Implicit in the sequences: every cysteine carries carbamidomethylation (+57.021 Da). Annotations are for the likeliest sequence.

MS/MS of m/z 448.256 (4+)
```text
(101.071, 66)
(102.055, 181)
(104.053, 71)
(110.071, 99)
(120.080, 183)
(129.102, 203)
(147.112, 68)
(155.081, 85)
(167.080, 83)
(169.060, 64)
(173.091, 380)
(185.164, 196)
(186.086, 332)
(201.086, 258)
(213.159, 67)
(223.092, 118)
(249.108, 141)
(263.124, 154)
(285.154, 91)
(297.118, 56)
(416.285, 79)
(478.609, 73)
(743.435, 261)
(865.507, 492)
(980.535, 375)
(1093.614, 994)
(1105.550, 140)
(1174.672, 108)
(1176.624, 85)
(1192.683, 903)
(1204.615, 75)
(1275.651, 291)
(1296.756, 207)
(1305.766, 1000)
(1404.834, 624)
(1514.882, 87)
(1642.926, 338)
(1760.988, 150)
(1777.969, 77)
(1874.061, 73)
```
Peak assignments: 865.51: y8 | 980.54: y9 | 1093.61: y10 | 1192.68: y11 | 1305.77: y12 | 1404.83: y13 | 201.09: b2 | 1174.67: y11-H2O | 1514.88: y14-H2O | 173.09: a2 | 185.16: int(VL-CO) | 186.09: int(GQ) | 213.16: int(VL) | 285.15: int(GQV) | 101.07: imm(Q) | 102.06: imm(E) | 110.07: imm(H)
Candidates, best first:
1. AEGQVLVLDGRGHLLGR [90%]
Modifications: none
Molecular formula: C77H132N26O23
Calculated mass: 1788.9959 Da
Explained intensity: 67%
Bonds covered: 7 of 16
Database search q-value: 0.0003
Organism: Mus musculus
Observed mass: 1788.995 Da
Stretches of unproven order: A1-E2, G3-Q4, G10-R17

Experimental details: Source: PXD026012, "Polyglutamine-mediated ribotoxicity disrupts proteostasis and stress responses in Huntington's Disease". Species listed for the study: Homo sapiens and Mus musculus. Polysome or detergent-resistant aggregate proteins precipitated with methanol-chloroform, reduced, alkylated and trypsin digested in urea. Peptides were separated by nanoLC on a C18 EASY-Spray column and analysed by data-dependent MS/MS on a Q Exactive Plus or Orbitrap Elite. Protease used: trypsin. Note that fragments of known charge are reported as if singly charged.